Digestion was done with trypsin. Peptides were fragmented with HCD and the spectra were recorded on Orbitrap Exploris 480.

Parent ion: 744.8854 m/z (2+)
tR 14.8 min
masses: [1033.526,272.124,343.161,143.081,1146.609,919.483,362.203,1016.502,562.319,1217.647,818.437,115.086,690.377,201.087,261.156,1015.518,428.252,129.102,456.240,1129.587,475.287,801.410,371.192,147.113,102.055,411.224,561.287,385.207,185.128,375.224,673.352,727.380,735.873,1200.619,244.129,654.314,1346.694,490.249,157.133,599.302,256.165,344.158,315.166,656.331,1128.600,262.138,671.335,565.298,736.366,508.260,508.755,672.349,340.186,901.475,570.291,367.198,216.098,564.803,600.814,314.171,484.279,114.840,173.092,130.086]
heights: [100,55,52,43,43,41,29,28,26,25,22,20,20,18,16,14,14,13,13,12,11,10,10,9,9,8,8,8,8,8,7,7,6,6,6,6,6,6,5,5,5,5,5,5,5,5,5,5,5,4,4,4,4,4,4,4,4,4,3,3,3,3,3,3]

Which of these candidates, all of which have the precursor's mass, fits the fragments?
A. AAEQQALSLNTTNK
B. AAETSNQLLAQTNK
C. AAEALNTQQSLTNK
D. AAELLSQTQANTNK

Option C. b and y ions with a match: 8 for A, 7 for B, 18 for C and 8 for D.

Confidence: 0.99
Fragment matches:
1033.526	y9
272.124	b3
343.161	b4
143.081	b2
1146.609	y10
919.483	y8
362.203	y3
1016.502	y9-NH3
562.319	y5
1217.647	y11
818.437	y7
115.086	a2
690.377	y6
201.087	internal AE
261.156	y2
1015.518	y9-H2O
428.252	a5
129.102	y1-H2O
456.240	b5
1129.587	y10-NH3
475.287	y4
801.410	y7-NH3
147.113	y1
102.055	immonium E
385.207	internal AEAL
185.128	internal AL
673.352	y6-NH3
735.873	precursor-H2O(2+)
1200.619	y11-NH3
244.129	a3
654.314	b7-NH3
1346.694	y12
157.133	internal AL-CO
344.158	internal NTQ
315.166	a4
1128.600	y10-H2O
671.335	b7
565.298	y10-NH3(2+)
736.366	precursor-NH3(2+)
508.260	y9-H2O(2+)
508.755	y9-NH3(2+)
901.475	y8-H2O
570.291	b6
216.098	internal NT
564.803	y10-H2O(2+)
600.814	y11-NH3(2+)
314.171	internal EAL
173.092	internal AE-CO
130.086	y1-NH3